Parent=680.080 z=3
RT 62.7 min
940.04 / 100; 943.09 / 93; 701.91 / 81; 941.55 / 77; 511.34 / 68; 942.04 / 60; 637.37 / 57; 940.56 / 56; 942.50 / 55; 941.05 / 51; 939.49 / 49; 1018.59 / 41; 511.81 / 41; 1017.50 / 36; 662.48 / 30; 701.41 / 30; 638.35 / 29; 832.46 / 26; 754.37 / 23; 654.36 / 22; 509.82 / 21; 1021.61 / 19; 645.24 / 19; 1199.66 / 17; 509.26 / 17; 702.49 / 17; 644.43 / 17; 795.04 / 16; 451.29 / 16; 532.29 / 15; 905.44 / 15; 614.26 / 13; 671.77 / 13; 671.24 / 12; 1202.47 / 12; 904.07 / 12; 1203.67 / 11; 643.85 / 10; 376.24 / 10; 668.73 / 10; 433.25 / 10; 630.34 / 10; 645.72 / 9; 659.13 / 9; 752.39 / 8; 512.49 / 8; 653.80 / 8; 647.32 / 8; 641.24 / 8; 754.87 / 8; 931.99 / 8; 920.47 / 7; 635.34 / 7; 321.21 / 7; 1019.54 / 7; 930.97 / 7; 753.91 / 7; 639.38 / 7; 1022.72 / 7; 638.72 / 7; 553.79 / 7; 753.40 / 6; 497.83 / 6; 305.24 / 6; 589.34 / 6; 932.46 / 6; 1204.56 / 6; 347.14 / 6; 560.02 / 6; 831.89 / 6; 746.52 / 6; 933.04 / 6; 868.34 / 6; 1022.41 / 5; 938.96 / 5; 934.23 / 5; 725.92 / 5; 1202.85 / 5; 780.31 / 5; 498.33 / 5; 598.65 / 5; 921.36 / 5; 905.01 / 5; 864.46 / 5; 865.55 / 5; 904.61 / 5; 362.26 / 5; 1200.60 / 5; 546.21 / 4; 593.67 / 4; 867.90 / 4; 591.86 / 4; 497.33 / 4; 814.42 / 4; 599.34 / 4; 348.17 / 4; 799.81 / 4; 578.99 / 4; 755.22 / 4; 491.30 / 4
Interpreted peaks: 451.29: y1, 637.37: y2, 752.39: y3, 920.47: y5, 1017.50: y6, 509.26: y6++, 754.37: y8++, 832.46: y10++, 376.24: b1, 433.25: b2, 532.29: b3, 589.34: b4, 1021.61: b5, 511.34: b5++, 643.85: b8++, 701.91: b9++, 638.35: y2 M+1, 921.36: y5 M+1, 1022.41: b5 M+1
Top hit: [TMTpro]-AGVGK[TMTpro]PPADWK[TMTpro] - 0.99
Modifications: a TMTpro tag on the N-terminus, a TMTpro tag on K5 and a TMTpro tag on K11
Backbone bonds with an ion: 9 of 10
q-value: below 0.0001
Source protein: N-Acetyl-D-glucosamine ABC transport system, sugar-binding protein (KY5_5199c, A0A291QFC3)
Location: 159-169
Organism: Streptomyces formicae
Neutral mass: 2037.218 Da

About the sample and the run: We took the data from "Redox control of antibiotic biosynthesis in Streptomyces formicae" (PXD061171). Sample from Streptomyces formicae. Enzyme used for proteolysis: trypsin. Acquisition details: instrument Orbitrap Eclipse, fragmentation CID. Fragment masses are of low resolution, good to about 0.5 m/z.